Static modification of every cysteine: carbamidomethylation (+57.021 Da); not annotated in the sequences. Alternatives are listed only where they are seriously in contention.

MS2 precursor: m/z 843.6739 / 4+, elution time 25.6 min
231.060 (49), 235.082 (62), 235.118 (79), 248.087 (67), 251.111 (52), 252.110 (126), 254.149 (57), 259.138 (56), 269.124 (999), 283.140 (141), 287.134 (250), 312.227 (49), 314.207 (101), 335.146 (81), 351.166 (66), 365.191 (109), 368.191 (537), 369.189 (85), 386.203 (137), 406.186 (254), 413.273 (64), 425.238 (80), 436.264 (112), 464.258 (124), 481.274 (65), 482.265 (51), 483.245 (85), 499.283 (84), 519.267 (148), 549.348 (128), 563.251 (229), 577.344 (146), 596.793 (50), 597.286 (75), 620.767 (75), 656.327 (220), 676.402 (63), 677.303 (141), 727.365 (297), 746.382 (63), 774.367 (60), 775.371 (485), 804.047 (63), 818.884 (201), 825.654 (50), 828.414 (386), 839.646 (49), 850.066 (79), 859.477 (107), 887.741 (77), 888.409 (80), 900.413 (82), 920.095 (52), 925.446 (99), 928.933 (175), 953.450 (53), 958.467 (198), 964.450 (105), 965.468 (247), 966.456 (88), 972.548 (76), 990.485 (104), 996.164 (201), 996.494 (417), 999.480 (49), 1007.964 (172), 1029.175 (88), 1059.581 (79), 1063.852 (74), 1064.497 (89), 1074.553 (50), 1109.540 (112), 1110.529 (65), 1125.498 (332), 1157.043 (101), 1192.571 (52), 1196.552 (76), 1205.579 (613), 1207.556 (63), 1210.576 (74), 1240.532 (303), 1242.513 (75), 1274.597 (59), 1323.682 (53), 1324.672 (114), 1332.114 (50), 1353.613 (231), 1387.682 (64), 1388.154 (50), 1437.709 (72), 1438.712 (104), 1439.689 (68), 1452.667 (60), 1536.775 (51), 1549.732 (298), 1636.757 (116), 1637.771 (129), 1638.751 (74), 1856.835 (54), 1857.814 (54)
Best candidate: NATVIVLNHPGQISAGYSPVLDCHTAHIACR 99%
Chemical formula: C145H231N45O44S2 | Calculated mass: 3370.6663 Da | Error: +0.1 ppm | Share of listed intensity explained: 76% | Cleavages seen: 25 of 30 | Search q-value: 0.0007 | Organism: Saccharomyces cerevisiae | Precursor neutral mass: 3370.666 Da | Peptide ends: one end was not made by the enzyme | Order not shown by the fragments: N1-T3, N8-H9, G11-Q12, C30-R31
Fragment ions: 269.124 [b3-H2O]; 1205.579 [y22 2+]; 368.191 [b4-H2O]; 775.371 [y13 2+]; 996.494 [y27 3+ M+1]; 828.414 [y7]; 1125.498 [y9]; 1240.532 [y10]; 1549.732 [y13]; 727.365 [y6]; 406.186 [y3]; 287.134 [b3]; 965.468 [y8]; 1353.613 [y11]; 563.251 [y9 2+]; 656.327 [y5]; 996.164 [y27 3+]; 818.884 [y14 2+]; 958.467 [y26 3+]; 928.933 [y16 2+]; 1007.964 [y18 2+]; 519.267 [y4]; 677.303 [y11 2+]; 283.140 [internal PGQ]; 386.203 [b4]; 1637.771 [y14 M+1]; 252.110 [internal NH]; 464.258 [internal VLNH]; 1636.757 [y14]; 365.191 [internal LNH]; 964.450 [y17 2+]; 314.207 [internal TVI]; 1157.043 [y21 2+]; 925.446 [y25 3+]; 1064.497 [y19 2+]; 1029.175 [y28 3+]; 483.245 [y8 2+]; 499.283 [b5]; 900.413 [y15 2+]; 335.146 [y2]; 425.238 [internal PVLD]; 1059.581 [b10]; 235.118 [internal HP]; 887.741 [y24 3+]; 1196.552 [y22-H2O 2+]; 620.767 [y10 2+]; 481.274 [b5-H2O]; 413.273 [internal TVIV]; 1387.682 [y25 2+]; 804.047 [y22 3+]; 1452.667 [y12]; 259.138 [a3]; 1856.835 [y16]; 482.265 [b5-NH3]; 312.227 [internal VIV]

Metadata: Derived from Saccharomyces cerevisiae. Sample conditions: strain: BY4741; material: anti-HA immunoprecipitate of cell lysate; genotype: wild type; treatment: anti-HA immunoprecipitation; medium: YPD; extract: in-gel tryptic digest. Proteins were subjected to digestion with trypsin. Instrument: Q Exactive HF, HCD.